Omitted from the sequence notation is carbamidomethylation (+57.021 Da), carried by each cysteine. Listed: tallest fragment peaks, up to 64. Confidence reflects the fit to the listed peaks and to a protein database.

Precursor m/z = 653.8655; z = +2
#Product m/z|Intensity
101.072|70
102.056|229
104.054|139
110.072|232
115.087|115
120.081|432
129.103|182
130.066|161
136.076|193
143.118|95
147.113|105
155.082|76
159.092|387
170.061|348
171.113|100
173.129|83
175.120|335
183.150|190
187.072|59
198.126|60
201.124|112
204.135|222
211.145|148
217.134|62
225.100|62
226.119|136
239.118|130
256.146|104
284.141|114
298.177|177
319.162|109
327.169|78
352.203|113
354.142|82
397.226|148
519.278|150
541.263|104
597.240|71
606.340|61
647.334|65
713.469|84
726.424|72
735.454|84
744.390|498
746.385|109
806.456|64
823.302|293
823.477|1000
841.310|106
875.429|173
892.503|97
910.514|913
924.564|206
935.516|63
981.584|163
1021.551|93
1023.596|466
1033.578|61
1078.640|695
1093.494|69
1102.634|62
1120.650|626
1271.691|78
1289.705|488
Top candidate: WPLSPTSHLLR
ID confidence: near certain, 99%
Chemical formula: C61H95N17O15
Monoisotopic mass: 1305.7194 Da
Matched intensity: 39%
Bonds covered: 6 of 10
Source protein: Secreted protein (SRIMR7_38475, A0ABY3ZCP7)
Protein's organism: Streptomyces rimosus
Neutral mass: 1305.716 Da
Stretches of unproven order: T6-L10
Interpreted peaks: 823.477 y7 | 910.514 y8 | 1120.650 y10 | 1023.596 y9 | 159.092 immonium W | 175.120 y1 | 110.072 immonium H | 298.177 int(PLS) | 397.226 b3 | 284.141 b2 | 256.146 a2 | 892.503 y8-H2O | 726.424 y6 | 806.456 y7-NH3 | 1102.634 y10-H2O

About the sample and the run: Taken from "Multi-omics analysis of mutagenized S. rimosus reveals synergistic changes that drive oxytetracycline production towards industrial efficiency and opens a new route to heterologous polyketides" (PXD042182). organism=Streptomyces rimosus subsp. rimosus. Experimental condition: material: cells. Proteolytic enzyme: trypsin. Acquisition was done on Q Exactive HF. Fragment peaks have been charge-reduced to 1+ wherever their charge could be determined.